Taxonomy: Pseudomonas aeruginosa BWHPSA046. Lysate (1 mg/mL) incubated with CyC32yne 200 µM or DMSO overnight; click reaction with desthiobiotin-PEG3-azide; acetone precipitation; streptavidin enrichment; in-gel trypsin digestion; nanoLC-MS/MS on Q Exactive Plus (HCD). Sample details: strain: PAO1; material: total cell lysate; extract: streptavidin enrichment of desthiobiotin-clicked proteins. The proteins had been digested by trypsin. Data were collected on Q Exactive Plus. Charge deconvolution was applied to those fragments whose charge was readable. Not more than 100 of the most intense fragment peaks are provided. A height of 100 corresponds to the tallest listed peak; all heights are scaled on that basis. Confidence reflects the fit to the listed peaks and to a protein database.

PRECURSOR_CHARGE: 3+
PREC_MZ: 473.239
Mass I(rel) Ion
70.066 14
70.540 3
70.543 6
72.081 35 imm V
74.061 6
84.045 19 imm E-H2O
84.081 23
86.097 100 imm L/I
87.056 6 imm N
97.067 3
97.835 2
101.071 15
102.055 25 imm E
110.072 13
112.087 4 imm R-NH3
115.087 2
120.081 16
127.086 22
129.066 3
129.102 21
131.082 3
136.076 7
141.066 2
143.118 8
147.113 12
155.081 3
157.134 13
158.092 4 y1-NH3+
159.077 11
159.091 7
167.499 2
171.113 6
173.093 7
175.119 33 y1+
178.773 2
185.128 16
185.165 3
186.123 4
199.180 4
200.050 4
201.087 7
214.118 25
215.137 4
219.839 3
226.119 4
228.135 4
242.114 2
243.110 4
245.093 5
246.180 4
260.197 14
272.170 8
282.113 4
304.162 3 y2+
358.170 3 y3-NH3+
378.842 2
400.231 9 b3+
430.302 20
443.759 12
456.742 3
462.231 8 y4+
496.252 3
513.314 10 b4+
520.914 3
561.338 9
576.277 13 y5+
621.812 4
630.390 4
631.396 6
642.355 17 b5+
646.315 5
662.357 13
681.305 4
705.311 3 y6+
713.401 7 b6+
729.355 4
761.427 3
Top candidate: (+57.02)-RSVLEAENSAER
Estimated confidence: 60%
Other candidates: nothing close
Precursor neutral mass: 1416.695 Da